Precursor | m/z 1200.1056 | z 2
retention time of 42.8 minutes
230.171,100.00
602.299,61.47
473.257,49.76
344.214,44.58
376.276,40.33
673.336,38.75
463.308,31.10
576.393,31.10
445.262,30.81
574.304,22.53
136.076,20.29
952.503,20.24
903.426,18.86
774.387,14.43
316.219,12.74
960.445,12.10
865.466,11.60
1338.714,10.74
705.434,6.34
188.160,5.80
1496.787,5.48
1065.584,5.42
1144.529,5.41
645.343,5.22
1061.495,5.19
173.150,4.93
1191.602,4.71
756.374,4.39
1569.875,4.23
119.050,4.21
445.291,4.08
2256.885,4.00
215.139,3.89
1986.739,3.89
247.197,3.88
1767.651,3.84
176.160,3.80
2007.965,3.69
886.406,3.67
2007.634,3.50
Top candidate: [TMT6plex]-NEEATEGTTATLSC[Carbamidomethyl]ELSK[TMT6plex]
How sure: secure
Competing matches: none
Monoisotopic mass: 2398.1939 Da | Share of listed intensity explained: 90% | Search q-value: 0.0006 | Organism: Mus musculus
Assignments:
230.171,100.00 tag ion
602.299,61.47 b3
473.257,49.76 b2
344.214,44.58 b1
376.276,40.33 y1
673.336,38.75 b4
463.308,31.10 y2
576.393,31.10 y3
445.262,30.81 a2
574.304,22.53 a3
136.076,20.29 ?
952.503,20.24 y6
903.426,18.86 b6
774.387,14.43 b5
316.219,12.74 a1
960.445,12.10 b7
865.466,11.60 y5
1338.714,10.74 y10
705.434,6.34 y4
188.160,5.80 ?
1496.787,5.48 y12
1065.584,5.42 y7
1144.529,5.41 b9-H2O
645.343,5.22 a4
1061.495,5.19 b8
173.150,4.93 ?
1191.602,4.71 parent-NH3(2+)
756.374,4.39 b5-H2O
1569.875,4.23 ?
119.050,4.21 ?
445.291,4.08 ?
2256.885,4.00 ?
215.139,3.89 internal TL
1986.739,3.89 ?
247.197,3.88 ?
1767.651,3.84 ?
176.160,3.80 ?
2007.965,3.69 ?
886.406,3.67 b6-NH3
2007.634,3.50 ?

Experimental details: The analysed material came from Mus musculus. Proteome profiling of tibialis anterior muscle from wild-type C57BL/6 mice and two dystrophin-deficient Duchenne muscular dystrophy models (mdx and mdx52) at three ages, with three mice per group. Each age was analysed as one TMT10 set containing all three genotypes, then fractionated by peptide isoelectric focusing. The protein sample was treated with trypsin for digestion. Acquisition: HCD on Q Exactive.